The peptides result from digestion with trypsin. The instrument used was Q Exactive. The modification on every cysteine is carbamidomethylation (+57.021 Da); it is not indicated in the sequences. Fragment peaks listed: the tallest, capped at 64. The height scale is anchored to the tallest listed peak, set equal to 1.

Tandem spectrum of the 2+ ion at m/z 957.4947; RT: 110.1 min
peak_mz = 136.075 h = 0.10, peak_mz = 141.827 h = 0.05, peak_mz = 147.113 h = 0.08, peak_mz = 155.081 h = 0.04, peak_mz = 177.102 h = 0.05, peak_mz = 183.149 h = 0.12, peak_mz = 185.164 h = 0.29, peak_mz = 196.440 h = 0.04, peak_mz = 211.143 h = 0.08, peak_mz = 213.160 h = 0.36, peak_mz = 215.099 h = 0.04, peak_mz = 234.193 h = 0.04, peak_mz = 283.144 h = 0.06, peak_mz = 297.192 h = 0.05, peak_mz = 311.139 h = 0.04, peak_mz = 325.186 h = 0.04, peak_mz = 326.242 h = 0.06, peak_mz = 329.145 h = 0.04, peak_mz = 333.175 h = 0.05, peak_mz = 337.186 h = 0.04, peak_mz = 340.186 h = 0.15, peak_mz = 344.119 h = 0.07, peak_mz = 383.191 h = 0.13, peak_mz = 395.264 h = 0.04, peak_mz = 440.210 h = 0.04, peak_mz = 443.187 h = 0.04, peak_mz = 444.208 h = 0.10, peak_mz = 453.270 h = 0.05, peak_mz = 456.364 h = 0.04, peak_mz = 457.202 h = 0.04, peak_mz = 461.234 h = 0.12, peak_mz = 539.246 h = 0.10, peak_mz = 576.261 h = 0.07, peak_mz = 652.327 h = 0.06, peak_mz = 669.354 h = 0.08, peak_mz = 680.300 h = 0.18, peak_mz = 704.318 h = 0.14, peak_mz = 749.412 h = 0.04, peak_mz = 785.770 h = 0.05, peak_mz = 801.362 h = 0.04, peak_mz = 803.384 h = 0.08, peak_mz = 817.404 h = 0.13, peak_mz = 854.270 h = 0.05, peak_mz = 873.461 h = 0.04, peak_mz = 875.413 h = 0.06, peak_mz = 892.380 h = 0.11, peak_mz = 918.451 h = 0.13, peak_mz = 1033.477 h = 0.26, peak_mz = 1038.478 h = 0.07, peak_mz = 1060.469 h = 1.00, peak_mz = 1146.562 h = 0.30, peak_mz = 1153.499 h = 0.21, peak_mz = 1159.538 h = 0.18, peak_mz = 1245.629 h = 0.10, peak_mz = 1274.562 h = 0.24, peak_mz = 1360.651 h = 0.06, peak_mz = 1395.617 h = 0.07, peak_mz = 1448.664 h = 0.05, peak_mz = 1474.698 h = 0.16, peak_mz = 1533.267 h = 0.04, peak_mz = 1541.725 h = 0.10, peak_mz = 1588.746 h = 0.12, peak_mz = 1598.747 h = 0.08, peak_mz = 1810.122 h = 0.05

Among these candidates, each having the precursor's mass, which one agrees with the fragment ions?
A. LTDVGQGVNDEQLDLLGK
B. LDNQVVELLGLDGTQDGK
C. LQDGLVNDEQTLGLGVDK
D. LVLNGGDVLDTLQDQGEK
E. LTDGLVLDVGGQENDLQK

Option: D; peptide: LVLNGGDVLDTLQDQGEK. Totals of matched b and y ions: 1 for A, 3 for B, 1 for C, 16 for D and 1 for E.

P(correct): 99%
Fragment assignments: 147.113 [y1], 185.164 [a2], 213.160 [b2], 326.242 [b3], 329.145 [int(GGDV)], 333.175 [y3], 344.119 [int(NGGD)], 444.208 [y4-NH3], 461.234 [y4], 576.261 [y5], 652.327 [b7-NH3], 669.354 [b7], 704.318 [y6], 817.404 [y7], 918.451 [y8], 1033.477 [y9], 1146.562 [y10], 1245.629 [y11], 1360.651 [y12], 1474.698 [y14], 1588.746 [y15]
Another precursor seems to contribute: GFIGPGIDVPAPDMSTGER, 2+, precursor 958.46. Ions: 680.300 [y6], 892.380 [y8], 1060.469 [y10], 1159.538 [y11], 1274.562 [y12], 1541.725 [y15], 1598.747 [y16]